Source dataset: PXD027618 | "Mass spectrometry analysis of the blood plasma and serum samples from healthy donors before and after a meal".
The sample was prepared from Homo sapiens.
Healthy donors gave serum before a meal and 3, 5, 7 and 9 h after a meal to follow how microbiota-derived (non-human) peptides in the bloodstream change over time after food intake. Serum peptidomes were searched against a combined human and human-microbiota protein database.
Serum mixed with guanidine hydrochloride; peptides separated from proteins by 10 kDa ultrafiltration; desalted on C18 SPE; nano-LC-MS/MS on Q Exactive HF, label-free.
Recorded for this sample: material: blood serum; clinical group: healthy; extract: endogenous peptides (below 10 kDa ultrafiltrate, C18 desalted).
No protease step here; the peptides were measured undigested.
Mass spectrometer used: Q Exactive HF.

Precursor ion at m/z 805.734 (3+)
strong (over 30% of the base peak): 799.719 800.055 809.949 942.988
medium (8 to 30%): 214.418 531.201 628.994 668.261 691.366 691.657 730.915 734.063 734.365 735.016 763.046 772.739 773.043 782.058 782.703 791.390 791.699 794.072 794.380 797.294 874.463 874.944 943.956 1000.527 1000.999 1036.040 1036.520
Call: AGSEADHEGTHSTKRGHAKSRPV
Posterior probability: 90%
Mods: none
Elemental formula: C98H159N37O35
Explained intensity: 56%
Source protein: Fibrinogen alpha chain (FGA, P02671)
Location: 607-629
Taxon: Homo sapiens
Neutral mass: 2414.180 Da
Order taken from the database: A1-G2, S3-E4, G9-T10, H11-V23
What each peak is:
730.915 → y13(2+)
809.949 → y15(2+)
874.463 → y16(2+)
942.988 → y17(2+)
1000.527 → y18(2+)
1036.040 → y19(2+)
763.046 → y21(3+)
531.201 → b6
668.261 → b7
797.294 → b8
799.719 → parent-H2O(3+)
800.055 → parent-NH3(3+)